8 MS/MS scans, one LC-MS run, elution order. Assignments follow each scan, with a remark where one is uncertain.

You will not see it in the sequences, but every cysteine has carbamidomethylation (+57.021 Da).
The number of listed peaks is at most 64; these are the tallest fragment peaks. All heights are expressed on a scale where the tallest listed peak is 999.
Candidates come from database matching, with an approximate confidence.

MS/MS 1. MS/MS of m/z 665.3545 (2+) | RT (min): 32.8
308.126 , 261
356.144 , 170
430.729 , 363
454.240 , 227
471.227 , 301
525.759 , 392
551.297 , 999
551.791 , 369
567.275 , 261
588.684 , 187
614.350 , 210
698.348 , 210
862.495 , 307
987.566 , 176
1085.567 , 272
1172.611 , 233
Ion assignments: y8 987.566, y9 2+ 551.297, b4 471.227, b6 698.348, y5-H2O 614.350, b5-NH3 567.275
Proposed sequence: DINQLNDLKEK
Match probability: 0.90
Elemental formula: C56H96N16O21
Calculated monoisotopic mass: 1328.6936 Da
Intensity explained: 44%
From protein: NADP-dependent 3-hydroxy acid dehydrogenase YdfG (SAMN05444388_11850, A0A1M5VLX0)
Position in protein: 35-45
Measured neutral mass: 1328.694 Da

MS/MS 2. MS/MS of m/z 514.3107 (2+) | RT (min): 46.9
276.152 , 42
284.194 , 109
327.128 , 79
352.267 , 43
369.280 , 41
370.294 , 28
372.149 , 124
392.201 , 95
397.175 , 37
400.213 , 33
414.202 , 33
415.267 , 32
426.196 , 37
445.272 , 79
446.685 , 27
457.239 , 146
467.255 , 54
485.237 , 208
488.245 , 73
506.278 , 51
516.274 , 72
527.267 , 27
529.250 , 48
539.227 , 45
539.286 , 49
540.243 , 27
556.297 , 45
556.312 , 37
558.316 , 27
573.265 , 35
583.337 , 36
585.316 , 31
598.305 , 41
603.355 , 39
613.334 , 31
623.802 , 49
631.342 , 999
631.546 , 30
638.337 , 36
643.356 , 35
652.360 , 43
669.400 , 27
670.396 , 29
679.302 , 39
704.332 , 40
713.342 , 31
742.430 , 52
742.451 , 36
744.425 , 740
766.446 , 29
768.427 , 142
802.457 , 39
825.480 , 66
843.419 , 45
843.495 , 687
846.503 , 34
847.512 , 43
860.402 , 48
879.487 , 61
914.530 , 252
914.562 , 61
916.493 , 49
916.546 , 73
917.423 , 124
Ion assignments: y4 445.272, y6 631.342, y7 744.425, y8 843.495, y9 914.530, b3 284.194, b6 583.337, b8 768.427, y5-H2O 556.312, y6-H2O 613.334, y8-H2O 825.480, internal-GENA 372.149
Proposed sequence: IAVIGENAIK
Match probability: 0.99
Elemental formula: C46H82N12O14
Calculated monoisotopic mass: 1026.6073 Da
Intensity explained: 56%
Measured neutral mass: 1026.607 Da

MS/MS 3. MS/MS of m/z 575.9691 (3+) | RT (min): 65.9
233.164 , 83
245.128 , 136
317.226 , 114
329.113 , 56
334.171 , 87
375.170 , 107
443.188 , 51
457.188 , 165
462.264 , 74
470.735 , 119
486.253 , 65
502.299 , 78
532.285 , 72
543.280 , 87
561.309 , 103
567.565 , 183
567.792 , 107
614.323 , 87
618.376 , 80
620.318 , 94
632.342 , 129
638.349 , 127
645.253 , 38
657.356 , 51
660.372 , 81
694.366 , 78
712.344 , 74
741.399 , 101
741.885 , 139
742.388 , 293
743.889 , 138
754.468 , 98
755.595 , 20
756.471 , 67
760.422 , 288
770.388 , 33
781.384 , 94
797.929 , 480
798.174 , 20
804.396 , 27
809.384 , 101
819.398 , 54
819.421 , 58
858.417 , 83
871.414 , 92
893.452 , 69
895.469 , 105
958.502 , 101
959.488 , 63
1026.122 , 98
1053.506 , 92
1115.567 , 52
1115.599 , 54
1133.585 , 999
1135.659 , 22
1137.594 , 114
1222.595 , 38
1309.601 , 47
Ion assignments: y7 760.422, y10 1133.585, y14 2+ 797.929, y14 3+ 532.285, b2 245.128, b7 819.398, b9 1053.506, y5-NH3 543.280, y10-H2O 1115.567, b14-H2O 2+ 781.384
Proposed sequence: MLGYKPEFSLQDGLK
Match probability: 0.90
Elemental formula: C79H124N18O23S
Calculated monoisotopic mass: 1724.8807 Da
Intensity explained: 36%
From protein: UDP-N-acetylglucosamine 4-epimerase (SAMN05444388_103349, A0A1M5L5Z2)
Position in protein: 302-316
Measured neutral mass: 1724.885 Da

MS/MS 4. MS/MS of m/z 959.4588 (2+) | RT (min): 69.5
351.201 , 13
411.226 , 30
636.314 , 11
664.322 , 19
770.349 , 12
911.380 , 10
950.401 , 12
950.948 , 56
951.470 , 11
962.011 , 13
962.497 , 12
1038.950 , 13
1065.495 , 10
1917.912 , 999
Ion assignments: y3 411.226, b5 636.314, b8 1065.495, parent-NH3 2+ 950.948, parent 1917.912
Proposed sequence: KSFSWNWENTLNYTK
Match probability: 0.60
Measured neutral mass: 1916.903 Da

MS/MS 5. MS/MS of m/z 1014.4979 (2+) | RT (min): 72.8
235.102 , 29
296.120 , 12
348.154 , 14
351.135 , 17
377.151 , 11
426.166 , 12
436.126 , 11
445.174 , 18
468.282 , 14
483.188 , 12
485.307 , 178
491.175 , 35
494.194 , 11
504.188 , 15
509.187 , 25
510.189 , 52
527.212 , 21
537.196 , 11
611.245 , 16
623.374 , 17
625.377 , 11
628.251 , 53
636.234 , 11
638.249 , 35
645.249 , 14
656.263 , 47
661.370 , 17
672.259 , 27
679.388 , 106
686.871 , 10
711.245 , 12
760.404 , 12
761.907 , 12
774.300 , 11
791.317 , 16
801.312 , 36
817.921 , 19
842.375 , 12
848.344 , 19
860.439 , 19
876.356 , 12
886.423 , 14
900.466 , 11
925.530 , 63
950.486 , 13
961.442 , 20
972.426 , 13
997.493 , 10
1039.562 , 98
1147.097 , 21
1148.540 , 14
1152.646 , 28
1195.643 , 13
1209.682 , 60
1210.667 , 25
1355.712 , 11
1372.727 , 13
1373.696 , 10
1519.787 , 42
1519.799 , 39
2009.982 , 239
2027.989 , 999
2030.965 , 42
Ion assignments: y4 485.307, y6 679.388, y8 925.530, y9 1039.562, y10 1152.646, y11 1209.682, y12 1372.727, y12 2+ 686.871, y13 1519.799, y13 2+ 760.404, y14 2+ 817.921, b4 509.187, b5 656.263, b7 876.356, y4-NH3 468.282, y12-NH3 1355.712, b4-H2O 491.175, b5-H2O 638.249, b6-H2O 801.312, a7 848.344, parent 2027.989, internal-YDF 426.166, internal-DFYG 483.188, internal-TYDF 527.212
Proposed sequence: ETYDFYGINFVGHPQLK
Match probability: 0.99
Elemental formula: C96H134N22O27
Calculated monoisotopic mass: 2026.9789 Da
Intensity explained: 67%
From protein: NADH-quinone oxidoreductase subunit C (nuoC, A0A1M5H5C4)
Position in protein: 118-134
Measured neutral mass: 2026.981 Da

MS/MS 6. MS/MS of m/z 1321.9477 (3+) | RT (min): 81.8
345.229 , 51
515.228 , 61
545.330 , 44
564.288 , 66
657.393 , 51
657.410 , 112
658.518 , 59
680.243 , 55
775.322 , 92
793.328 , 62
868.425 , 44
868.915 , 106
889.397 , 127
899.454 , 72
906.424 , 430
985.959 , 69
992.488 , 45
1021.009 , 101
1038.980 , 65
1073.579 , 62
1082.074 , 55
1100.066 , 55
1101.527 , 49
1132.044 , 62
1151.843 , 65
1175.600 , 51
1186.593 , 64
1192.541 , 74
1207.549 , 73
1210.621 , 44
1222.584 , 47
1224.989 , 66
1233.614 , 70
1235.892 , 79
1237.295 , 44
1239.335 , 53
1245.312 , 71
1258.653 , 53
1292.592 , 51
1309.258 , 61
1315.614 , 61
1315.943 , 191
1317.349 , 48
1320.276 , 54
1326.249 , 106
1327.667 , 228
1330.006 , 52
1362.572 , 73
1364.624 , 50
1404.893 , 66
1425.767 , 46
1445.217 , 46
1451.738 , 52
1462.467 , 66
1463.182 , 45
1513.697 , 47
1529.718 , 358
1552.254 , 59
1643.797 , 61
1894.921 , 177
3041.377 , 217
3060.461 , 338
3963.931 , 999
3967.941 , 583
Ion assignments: y3 345.229, y6 657.410, y11 1258.653, y15 2+ 868.425, y18 2+ 1021.009, y28 2+ 1529.718, b6 680.243, b7 793.328, b8 906.424, y28-NH3 3041.377, b7-H2O 775.322, b8-NH3 889.397, parent-H2O 3+ 1315.943
Proposed sequence: NSGEEYLIPDATTNDFGVFGTANYEWDNSVIQAGLR
Match probability: 0.60
Measured neutral mass: 3962.821 Da

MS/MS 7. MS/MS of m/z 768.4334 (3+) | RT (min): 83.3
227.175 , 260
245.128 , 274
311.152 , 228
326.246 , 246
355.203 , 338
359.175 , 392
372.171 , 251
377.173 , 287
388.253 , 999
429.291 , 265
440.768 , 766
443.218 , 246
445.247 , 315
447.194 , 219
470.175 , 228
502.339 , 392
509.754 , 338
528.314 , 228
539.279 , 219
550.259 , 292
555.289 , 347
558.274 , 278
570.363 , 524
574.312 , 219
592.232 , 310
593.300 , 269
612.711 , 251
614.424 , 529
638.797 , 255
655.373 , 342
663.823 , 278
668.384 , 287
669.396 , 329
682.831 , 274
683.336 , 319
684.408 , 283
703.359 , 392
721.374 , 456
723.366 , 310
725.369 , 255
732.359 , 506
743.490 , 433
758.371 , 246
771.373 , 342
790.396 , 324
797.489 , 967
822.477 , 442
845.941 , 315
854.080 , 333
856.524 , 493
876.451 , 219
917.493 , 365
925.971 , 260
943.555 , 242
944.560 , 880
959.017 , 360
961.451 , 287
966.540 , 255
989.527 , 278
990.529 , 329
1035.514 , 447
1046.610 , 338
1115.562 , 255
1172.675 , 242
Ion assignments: y3 388.253, y5 614.424, y7 856.524, y8 943.555, y17 2+ 989.527, b2 227.175, b3 326.246, b5 570.363, b6 684.408, b7 797.489
Proposed sequence: ILVPFNITFSEVSNQIILQK
Match probability: 0.90
Elemental formula: C108H175N25O30
Calculated monoisotopic mass: 2302.2937 Da
Intensity explained: 21%
Measured neutral mass: 2302.278 Da

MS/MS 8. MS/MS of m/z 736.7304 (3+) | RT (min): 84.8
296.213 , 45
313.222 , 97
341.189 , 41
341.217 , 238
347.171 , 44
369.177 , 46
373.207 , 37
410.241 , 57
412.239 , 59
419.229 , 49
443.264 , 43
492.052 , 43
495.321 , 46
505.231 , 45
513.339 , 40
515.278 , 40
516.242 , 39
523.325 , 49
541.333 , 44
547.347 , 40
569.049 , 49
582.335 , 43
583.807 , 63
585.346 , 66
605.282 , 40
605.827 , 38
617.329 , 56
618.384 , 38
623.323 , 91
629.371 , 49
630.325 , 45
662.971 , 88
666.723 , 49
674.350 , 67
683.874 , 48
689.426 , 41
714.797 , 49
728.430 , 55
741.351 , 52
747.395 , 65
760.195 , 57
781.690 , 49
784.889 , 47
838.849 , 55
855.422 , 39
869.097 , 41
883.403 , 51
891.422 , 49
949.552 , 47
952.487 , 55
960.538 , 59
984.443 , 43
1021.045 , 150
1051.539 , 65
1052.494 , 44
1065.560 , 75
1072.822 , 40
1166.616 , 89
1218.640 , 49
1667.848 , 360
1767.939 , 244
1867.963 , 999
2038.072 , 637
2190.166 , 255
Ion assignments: y10 1065.560, y11 1166.616, y11 2+ 583.807, y14 2+ 747.395, y16 1667.848, y18 1867.963, y20 2038.072, b4 341.217, b6 541.333, y13-NH3 2+ 674.350, b6-H2O 523.325, a4 313.222, a6 513.339
Proposed sequence: GLGITVSSEVVTGSPDKSTFVK
Match probability: 0.90
Elemental formula: C97H162N24O34
Calculated monoisotopic mass: 2207.1685 Da
Intensity explained: 48%
From protein: SusC-like TonB-dependent receptor (Fjoh_0403, A5FMY7)
Position in protein: 258-279
Measured neutral mass: 2207.169 Da

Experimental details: The sample was obtained from Flavobacterium johnsoniae. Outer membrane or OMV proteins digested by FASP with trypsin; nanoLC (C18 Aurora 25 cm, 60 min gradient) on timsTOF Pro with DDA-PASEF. Conditions of this sample: medium: CYE medium. For digestion, trypsin was used. For these measurements the instrument was timsTOF Pro.